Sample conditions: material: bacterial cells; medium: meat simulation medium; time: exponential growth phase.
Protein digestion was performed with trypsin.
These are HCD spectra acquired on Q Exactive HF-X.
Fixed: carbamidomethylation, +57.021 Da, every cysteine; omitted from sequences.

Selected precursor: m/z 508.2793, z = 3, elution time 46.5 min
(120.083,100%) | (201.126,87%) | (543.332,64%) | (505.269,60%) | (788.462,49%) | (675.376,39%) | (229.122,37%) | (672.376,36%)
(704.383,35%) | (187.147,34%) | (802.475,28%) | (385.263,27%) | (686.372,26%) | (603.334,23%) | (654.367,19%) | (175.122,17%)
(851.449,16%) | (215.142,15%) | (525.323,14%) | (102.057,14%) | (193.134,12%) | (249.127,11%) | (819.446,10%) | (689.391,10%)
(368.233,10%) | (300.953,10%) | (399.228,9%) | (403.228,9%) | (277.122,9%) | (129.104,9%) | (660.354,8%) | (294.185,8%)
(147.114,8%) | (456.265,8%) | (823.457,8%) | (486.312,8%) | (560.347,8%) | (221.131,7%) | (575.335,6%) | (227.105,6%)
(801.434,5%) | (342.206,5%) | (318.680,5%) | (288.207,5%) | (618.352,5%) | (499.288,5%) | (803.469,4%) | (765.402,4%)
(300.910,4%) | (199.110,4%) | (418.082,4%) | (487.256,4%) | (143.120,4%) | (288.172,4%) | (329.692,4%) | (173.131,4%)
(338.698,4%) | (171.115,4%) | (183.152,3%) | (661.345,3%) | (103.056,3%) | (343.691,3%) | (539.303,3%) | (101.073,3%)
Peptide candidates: {"IRDAFTFEGTPIR": "99%"}
Elemental formula: C69H107N19O20
Precursor mass error: +14.5 ppm
Bond coverage: 9 of 12
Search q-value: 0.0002
Precursor neutral mass: 1521.816 Da
Stretches of unproven order: I1-A4
Fragment matches:
(120.083,100%) <imm. F> | (201.126,87%) <?> | (543.332,64%) <y5> | (505.269,60%) <?> | (788.462,49%) <?> | (675.376,39%) <?> | (229.122,37%) <?> | (672.376,36%) <y6>
(704.383,35%) <b6> | (187.147,34%) <?> | (802.475,28%) <?> | (385.263,27%) <y3> | (686.372,26%) <b6-18> | (603.334,23%) <b5> | (654.367,19%) <y6-18> | (175.122,17%) <y1>
(851.449,16%) <b7> | (215.142,15%) <?> | (525.323,14%) <y5-18> | (102.057,14%) <imm. E> | (193.134,12%) <y3(2+)> | (249.127,11%) <int. FT> | (819.446,10%) <y7> | (689.391,10%) <?>
(368.233,10%) <y3-17> | (300.953,10%) <?> | (399.228,9%) <?> | (403.228,9%) <?> | (277.122,9%) <int. FE> | (129.104,9%) <?> | (660.354,8%) <?> | (294.185,8%) <?>
(147.114,8%) <?> | (456.265,8%) <b4> | (823.457,8%) <a7> | (486.312,8%) <y4> | (560.347,8%) <?> | (221.131,7%) <int. FT-28> | (575.335,6%) <a5> | (227.105,6%) <?>
(801.434,5%) <y7-18> | (342.206,5%) <?> | (318.680,5%) <?> | (288.207,5%) <y2> | (618.352,5%) <?> | (499.288,5%) <?> | (803.469,4%) <?> | (765.402,4%) <?>
(300.910,4%) <?> | (199.110,4%) <int. TP> | (418.082,4%) <?> | (487.256,4%) <?> | (143.120,4%) <?> | (288.172,4%) <?> | (329.692,4%) <?> | (173.131,4%) <?>
(338.698,4%) <?> | (171.115,4%) <int. TP-28> | (183.152,3%) <?> | (661.345,3%) <?> | (103.056,3%) <?> | (343.691,3%) <b6-18(2+)> | (539.303,3%) <?> | (101.073,3%) <?>
Looks chimeric with: DILGIPSSSK/2 at m/z 508.79, with 147.114 = y1, 229.122 = b2, 342.206 = b3, 399.228 = b4, 505.269 = y5, 618.352 = y6, 675.376 = y7, 788.462 = y8